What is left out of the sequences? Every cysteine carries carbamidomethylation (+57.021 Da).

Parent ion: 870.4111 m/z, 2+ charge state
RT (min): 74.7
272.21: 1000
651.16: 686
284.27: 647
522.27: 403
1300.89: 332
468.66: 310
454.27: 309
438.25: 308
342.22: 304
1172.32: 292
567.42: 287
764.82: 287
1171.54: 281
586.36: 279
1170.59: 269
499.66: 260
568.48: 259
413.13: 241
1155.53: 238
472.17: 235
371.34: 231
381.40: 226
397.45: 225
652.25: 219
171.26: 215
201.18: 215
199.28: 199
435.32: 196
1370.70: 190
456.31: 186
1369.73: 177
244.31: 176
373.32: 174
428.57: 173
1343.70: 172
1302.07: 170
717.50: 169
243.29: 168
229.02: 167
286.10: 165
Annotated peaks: y3 at 435.32 | y4 at 522.27 | y5 at 651.16 | y7 2+ at 456.31 | y9 at 1155.53 | y11 at 1369.73 | b3 at 272.21 | b4 at 371.34 | b5 at 472.17 | b5-H2O at 454.27 | b6-H2O at 567.42 | a3 at 244.31 | y5 13C at 652.25 | y11 13C at 1370.70
Sequences that fit:
#1 DGVVTIDEFIESCQK (99%)
Monoisotopic mass: 1738.8084 Da; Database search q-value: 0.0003; Protein: Kv channel-interacting protein 4 (Kcnip4, Q6PHZ8); Protein's organism: Mus musculus; Precursor neutral mass: 1738.808 Da; Stretches of unproven order: D1-V3, D7-E8, F9-I10, C13-K15

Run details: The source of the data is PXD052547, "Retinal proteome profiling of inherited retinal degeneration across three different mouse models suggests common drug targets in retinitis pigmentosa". Sample origin: Mus musculus. Sample details: material: retina; genotype: RhoP23H/WT heterozygous; health: retinitis pigmentosa model (autosomal dominant). The digest was prepared with trypsin. Run on Orbitrap Fusion Lumos, fragmented with HCD. The fragment scans are low resolution (about ±0.5 m/z).